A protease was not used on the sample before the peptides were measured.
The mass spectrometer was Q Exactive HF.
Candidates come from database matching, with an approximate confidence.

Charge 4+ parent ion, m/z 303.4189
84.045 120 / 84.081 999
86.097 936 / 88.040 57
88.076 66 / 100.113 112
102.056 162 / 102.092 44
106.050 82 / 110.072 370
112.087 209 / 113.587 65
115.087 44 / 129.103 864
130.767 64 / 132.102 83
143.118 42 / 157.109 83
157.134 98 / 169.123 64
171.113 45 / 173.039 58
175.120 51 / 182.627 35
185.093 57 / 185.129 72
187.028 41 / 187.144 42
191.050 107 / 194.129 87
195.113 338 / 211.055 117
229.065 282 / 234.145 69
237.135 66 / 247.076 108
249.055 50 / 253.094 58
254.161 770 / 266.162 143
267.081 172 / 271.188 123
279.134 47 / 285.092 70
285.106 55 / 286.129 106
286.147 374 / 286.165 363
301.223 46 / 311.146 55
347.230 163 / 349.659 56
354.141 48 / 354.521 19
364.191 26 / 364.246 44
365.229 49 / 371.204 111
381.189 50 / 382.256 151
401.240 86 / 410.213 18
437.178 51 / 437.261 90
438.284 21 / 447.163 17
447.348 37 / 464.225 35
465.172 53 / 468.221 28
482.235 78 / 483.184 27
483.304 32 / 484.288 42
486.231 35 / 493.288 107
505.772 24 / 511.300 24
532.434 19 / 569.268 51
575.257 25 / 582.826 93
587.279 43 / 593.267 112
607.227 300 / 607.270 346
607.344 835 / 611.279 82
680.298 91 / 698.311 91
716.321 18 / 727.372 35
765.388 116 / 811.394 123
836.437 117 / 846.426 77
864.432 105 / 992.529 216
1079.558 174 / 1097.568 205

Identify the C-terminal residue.
The residue is leucine or isoleucine (L/I).

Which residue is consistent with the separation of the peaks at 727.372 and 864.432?
The gap equals 137.060 and corresponds to histidine (H), which has a residue mass of 137.059.

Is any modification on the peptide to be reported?
No, none to report.

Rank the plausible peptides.
RPKETDHKSL [0.99]

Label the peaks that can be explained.
84.081 imm K-NH3 | 86.097 imm L/I | 254.161 b2 | 110.072 imm H | 992.529 b8 | 112.087 imm R-NH3 | 1079.558 b9 | 347.230 y3 | 102.056 imm E | 382.256 b3 | 811.394 y7-H2O | 84.045 imm E-H2O | 836.437 a7 | 493.288 b4-H2O | 864.432 b7 | 132.102 y1 | 482.235 int. TDHK | 846.426 b7-H2O | 237.135 b2-NH3 | 88.040 imm D | 381.189 int. DHK | 365.229 b3-NH3 | 354.141 int. TDH | 364.246 b3-H2O | 484.288 y4 | 182.627 b3-H2O 2+ | 727.372 b6 | 483.304 a4 | 468.221 int. DHKS | 483.184 int. ETDH | 364.191 b6 2+ | 511.300 b4

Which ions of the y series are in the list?
y1, y3 and y4.